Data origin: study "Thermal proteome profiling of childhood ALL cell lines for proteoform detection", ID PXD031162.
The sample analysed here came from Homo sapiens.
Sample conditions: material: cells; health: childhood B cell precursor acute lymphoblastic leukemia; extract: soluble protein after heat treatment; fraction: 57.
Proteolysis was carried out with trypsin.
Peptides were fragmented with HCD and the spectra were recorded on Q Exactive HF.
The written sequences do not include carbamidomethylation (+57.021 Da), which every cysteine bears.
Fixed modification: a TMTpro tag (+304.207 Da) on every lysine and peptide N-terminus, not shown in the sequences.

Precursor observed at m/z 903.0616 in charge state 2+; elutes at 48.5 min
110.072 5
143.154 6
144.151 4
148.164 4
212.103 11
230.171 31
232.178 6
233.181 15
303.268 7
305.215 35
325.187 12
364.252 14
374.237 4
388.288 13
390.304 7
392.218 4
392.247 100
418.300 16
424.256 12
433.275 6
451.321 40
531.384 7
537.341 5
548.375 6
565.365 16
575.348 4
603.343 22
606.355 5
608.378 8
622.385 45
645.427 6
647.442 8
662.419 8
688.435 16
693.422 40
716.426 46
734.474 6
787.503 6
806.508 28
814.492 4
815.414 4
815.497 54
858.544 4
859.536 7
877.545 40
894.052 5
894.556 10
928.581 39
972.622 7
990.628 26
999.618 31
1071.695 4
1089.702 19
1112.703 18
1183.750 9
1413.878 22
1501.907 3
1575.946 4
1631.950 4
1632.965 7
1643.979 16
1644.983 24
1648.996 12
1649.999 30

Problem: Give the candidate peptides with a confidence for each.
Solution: SPNIVIALAGNK, probability 0.99

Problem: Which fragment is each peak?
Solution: 392.247 b1+, 815.497 b5+, 716.426 b4+, 622.385 y3+, 693.422 y4+, 451.321 y1+, 877.545 y6+, 928.581 b6+, 305.215 cleaved tag, 999.618 b7+, 806.508 y5+, 990.628 y7+, 1413.878 y11+, 603.343 b3+, 1089.702 y8+, 1112.703 b8+, 565.365 y2+, 688.435 a4+, 364.252 a1+, 325.187 internal PNI, 424.256 internal PNIV, 212.103 internal PN, 894.556 precursor-NH3++, 1183.750 b9+, 608.378 internal PNIVIA, 787.503 a5+, 894.052 precursor-H2O++, 537.341 internal PNIVI, 575.348 a3+